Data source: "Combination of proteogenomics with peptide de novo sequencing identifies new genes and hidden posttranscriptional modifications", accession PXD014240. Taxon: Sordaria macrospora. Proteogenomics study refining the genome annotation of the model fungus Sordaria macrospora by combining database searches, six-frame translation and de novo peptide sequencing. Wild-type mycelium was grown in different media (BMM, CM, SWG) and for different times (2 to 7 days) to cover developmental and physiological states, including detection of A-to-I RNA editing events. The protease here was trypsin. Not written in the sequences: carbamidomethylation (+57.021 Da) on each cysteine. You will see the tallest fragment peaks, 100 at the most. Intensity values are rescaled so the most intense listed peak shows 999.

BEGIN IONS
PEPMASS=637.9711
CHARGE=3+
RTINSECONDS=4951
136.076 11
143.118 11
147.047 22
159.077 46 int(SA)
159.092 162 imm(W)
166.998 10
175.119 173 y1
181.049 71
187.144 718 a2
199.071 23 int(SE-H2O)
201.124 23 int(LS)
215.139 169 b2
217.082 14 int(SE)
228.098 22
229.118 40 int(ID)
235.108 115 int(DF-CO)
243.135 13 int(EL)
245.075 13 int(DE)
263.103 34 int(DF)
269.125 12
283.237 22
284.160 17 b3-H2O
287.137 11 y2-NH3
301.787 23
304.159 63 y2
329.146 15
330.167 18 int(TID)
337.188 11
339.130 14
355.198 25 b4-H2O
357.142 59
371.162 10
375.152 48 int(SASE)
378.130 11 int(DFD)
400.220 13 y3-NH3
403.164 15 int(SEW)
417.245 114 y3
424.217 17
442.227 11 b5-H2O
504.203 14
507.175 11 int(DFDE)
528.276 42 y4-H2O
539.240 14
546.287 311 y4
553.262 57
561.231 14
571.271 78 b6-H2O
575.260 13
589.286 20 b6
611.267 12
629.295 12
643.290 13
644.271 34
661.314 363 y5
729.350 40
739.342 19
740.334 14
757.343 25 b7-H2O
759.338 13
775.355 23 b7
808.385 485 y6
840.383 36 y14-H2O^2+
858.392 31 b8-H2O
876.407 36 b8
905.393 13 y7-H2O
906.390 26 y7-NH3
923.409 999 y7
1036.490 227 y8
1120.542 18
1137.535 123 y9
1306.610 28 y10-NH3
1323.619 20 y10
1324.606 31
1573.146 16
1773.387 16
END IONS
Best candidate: TLSASEWTIDFDELER, probability 0.99
Calculated monoisotopic mass: 1910.8898 Da; Mass error: +0.9 ppm; Share of listed intensity explained: 88%; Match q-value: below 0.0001; Source protein: Aminotransferase class I/classII large domain-containing protein (SMACR_04085, A0A8S8ZGY7); Taxon: Sordaria macrospora; Observed mass: 1910.891 Da; Order not shown by the fragments: T1-L2, S3-E6